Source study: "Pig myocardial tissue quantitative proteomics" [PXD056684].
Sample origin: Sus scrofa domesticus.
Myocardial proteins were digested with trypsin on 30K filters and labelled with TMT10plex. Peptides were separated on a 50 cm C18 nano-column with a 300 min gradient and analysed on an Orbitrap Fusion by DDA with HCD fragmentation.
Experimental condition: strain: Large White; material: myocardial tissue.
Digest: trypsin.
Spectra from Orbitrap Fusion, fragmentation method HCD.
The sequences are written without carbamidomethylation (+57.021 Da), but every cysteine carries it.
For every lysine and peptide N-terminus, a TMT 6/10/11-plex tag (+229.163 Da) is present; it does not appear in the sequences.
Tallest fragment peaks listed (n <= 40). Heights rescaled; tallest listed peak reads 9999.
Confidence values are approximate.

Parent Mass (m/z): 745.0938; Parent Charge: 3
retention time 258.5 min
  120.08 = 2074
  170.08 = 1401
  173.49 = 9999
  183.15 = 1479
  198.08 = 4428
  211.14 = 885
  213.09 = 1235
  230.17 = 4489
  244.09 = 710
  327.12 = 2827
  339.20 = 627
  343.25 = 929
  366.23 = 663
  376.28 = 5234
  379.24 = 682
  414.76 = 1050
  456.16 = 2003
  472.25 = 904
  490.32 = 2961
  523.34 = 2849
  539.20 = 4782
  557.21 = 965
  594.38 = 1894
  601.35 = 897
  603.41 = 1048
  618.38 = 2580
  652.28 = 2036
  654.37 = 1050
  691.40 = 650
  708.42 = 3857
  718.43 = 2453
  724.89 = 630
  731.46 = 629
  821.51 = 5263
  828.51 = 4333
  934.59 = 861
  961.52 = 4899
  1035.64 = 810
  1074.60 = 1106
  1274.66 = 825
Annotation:
ion	m/z
Imm-F	120.08
whole tag	230.17
int. PIQ	339.20
b1	343.25
y1	376.28
y5^2+	414.76
b2	490.32
y3-NH3	601.35
b3	603.41
y3	618.38
b4	718.43
y4	731.46
y5	828.51
b6	961.52
b7	1074.60
b9-H2O	1274.66
Likeliest peptide: LFLDQDLMSLPIQNK
Confidence: high
Not ruled out: n/a
Mods: only the fixed ones | Theoretical neutral mass: 2232.2594 Da | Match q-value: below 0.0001 | Protein match: Ferrochelatase (FECH, D0G7F9) | Position in protein: 90-104 | Organism: Sus scrofa | Residues whose order the peaks leave open: Q5-D6, M8-L10, Q13-N14